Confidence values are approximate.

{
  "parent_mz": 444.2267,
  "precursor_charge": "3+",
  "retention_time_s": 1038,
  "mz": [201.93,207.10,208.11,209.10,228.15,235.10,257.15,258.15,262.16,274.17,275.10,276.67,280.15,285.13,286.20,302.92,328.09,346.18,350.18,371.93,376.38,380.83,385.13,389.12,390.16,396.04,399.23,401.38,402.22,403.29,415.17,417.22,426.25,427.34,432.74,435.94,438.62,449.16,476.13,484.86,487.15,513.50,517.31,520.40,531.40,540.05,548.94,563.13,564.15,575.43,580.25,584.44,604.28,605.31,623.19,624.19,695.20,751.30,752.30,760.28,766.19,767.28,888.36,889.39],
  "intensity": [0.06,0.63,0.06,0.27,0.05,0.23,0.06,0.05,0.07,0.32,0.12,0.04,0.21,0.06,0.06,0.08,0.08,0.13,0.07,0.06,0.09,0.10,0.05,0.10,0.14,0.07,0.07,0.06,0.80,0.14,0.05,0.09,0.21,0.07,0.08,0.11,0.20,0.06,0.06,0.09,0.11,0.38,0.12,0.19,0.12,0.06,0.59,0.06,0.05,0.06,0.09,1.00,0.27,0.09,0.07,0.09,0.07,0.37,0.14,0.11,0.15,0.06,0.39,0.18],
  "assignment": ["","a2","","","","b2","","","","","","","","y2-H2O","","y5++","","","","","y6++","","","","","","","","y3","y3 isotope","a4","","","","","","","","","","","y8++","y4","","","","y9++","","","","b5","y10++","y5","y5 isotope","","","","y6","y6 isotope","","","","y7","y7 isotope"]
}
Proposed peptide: YAAHHFSDVRK
Certainty: 99%
Close rivals: none in contention
Formula: C60H87N19O16; Calculated monoisotopic mass: 1329.6578 Da; Share of listed intensity explained: 56%; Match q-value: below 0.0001; Observed mass: 1329.658 Da

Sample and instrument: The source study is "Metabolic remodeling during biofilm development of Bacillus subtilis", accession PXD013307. Sample species: Bacillus subtilis subsp. subtilis NCIB 3610 = ATCC 6051 = DSM 10. Recorded for this sample: strain: NCIB 3610; material: pellicle biofilm cells; time: 28 h. The proteins underwent trypsin digestion. Fragmentation was carried out by HCD. Fragment masses are of low resolution, good to about 0.5 m/z.